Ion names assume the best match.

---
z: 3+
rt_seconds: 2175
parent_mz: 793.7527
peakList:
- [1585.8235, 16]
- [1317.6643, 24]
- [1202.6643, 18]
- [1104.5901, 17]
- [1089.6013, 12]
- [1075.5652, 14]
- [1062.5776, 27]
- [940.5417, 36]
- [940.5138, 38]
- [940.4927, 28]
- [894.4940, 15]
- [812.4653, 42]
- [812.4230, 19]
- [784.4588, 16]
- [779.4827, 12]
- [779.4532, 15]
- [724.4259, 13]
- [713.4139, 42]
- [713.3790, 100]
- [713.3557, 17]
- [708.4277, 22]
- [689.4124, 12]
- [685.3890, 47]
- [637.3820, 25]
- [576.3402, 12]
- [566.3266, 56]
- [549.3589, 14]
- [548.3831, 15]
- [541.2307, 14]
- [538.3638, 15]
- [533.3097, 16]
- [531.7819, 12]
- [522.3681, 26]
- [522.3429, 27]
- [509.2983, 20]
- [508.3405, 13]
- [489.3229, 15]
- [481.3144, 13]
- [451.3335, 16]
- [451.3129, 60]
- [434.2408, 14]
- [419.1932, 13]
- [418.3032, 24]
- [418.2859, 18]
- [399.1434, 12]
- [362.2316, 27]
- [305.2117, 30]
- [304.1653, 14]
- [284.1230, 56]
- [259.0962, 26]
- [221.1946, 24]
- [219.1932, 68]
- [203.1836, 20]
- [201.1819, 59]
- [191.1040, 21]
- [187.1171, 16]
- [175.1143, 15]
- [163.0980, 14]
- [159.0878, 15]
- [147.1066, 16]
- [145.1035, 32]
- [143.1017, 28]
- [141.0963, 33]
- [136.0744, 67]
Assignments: 451.3129 y1 +K(itraq8); 637.3820 y3 +DA; 708.4277 y4 +A; 779.4532 y5 +A; 894.4940 y6 +D; 1062.5776 y8 +PA; 531.7819 y8^2; 362.2316 b1 +(itraq8)-G; 509.2983 b2 +F; 566.3266 b3 +G; 713.3790 b4 +F; 812.4653 b5 +V; 940.5138 b6 +Q; 1202.6643 b8 +YV; 1317.6643 b9 +D; 481.3144 a2; 784.4588 a5; 284.1230 internal DPA; 304.1653 internal GFV; 136.0744 imm(Y); 305.2117 tag ion
Candidate: (itraq8)-GFGFVQYVDPADAADAK(itraq8)
Certainty: 99%
PTMs: an iTRAQ 8-plex tag on the N-terminus and an iTRAQ 8-plex tag on K17 | Molecular formula: C95[13C]14H163N25[15N]2O32 | Error: -0.2 ppm | Bond coverage: 13 of 16 | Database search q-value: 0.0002 | Observed mass: 2378.236 Da | Order taken from the database: Y7-V8, P10-A11, D15-A16

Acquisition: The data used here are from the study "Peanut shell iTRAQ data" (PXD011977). Taxon: Arachis hypogaea. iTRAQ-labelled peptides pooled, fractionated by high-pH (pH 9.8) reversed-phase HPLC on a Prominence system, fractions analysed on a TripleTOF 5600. Recorded for this sample: run type: fraction series; material: shell; extract: high-pH reversed-phase peptide fraction; itraq channels: mixed treatment conditions. Cleavage enzyme: trypsin. These spectra were measured on TripleTOF 5600.